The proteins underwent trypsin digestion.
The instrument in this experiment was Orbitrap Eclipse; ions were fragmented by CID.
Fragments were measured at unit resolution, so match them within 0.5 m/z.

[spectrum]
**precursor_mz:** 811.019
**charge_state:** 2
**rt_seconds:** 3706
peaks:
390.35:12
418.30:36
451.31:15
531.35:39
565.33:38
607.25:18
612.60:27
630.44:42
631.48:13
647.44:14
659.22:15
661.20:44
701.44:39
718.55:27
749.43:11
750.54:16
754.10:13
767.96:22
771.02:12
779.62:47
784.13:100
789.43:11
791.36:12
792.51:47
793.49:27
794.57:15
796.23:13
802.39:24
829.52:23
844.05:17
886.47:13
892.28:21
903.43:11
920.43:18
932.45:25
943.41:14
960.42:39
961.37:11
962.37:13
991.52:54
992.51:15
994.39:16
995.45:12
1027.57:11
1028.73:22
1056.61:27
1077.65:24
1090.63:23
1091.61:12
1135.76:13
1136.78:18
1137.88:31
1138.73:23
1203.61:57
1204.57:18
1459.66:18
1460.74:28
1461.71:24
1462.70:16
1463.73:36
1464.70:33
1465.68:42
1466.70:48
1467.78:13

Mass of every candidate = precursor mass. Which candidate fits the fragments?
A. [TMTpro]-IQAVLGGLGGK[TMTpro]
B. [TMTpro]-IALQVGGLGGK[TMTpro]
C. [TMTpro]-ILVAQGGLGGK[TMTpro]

C, sequence [TMTpro]-ILVAQGGLGGK[TMTpro].

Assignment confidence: 99%
Assigned peaks:
390.35  a1+
418.30  b1+
451.31  y1+
531.35  b2+
565.33  y3+
630.44  b3+
631.48  b3+ iso1
701.44  b4+
792.51  y6+
793.49  y6+ iso1
829.52  b5+
886.47  b6+
920.43  y7+
943.41  b7+
991.52  y8+
992.51  y8+ iso1
1056.61  b8+
1090.63  y9+
1091.61  y9+ iso1
1203.61  y10+
1204.57  y10+ iso1